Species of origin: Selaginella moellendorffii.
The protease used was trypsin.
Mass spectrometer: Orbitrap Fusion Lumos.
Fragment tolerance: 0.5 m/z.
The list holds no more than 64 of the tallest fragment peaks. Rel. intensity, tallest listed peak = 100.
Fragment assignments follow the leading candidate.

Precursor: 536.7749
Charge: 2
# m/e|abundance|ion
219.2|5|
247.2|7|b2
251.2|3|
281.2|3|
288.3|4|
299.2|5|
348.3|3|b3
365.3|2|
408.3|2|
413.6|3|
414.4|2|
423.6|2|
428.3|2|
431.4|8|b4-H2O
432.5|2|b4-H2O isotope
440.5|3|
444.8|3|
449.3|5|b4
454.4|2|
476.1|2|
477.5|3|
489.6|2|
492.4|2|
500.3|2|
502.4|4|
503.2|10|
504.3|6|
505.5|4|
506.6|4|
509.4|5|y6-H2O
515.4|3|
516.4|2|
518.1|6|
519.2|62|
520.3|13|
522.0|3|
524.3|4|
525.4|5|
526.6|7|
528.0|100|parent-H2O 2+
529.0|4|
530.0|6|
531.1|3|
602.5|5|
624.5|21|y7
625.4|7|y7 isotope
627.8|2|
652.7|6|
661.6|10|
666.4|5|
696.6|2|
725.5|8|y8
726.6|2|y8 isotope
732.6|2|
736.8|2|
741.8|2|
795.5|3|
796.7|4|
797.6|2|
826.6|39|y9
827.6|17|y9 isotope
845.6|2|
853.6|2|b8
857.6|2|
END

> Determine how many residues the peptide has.
Number of residues: 11.

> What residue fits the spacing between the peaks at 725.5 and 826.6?
Observed difference: 101.1. Matching residue: threonine (T). Residue mass: 101.0.

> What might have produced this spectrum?
FVTTPVAHSGG
Posterior probability: 95%
Close rivals: none

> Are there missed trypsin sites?
Zero.